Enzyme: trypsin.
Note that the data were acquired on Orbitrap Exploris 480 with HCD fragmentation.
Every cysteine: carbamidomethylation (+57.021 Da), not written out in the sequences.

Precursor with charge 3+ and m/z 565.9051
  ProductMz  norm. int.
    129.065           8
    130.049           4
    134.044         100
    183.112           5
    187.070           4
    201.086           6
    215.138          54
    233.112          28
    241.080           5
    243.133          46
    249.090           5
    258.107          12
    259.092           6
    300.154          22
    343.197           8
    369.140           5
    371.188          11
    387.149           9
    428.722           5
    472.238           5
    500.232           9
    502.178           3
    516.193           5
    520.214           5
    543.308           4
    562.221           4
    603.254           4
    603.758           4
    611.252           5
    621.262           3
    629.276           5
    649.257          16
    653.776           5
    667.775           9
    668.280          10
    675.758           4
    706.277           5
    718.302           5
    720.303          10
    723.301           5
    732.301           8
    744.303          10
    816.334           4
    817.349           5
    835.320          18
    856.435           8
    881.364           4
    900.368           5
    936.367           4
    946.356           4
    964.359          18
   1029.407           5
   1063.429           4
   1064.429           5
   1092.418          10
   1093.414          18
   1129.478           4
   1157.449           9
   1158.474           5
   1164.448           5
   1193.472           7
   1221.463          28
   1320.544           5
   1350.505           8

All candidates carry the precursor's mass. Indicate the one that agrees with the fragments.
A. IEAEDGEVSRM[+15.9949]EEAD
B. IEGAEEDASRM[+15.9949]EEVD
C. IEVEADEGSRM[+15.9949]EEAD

B

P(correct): 0.99
Fragment matches: 129.065 -> int(GA), 134.044 -> y1, 187.070 -> int(EG), 201.086 -> int(AE), 215.138 -> a2, 233.112 -> y2, 241.080 -> int(EE-H2O), 243.133 -> b2, 258.107 -> int(EGA), 259.092 -> int(EE), 300.154 -> b3, 343.197 -> a4, 371.188 -> b4, 387.149 -> int(EGAE), 472.238 -> a5, 500.232 -> b5, 520.214 -> int(SRM[+15.9949]E), 603.254 -> b11²⁺, 603.758 -> b11²⁺+i, 629.276 -> b6, 667.775 -> b12²⁺, 668.280 -> b12²⁺+i, 723.301 -> b13-H2O²⁺, 732.301 -> b13²⁺, 744.303 -> b7, 881.364 -> y7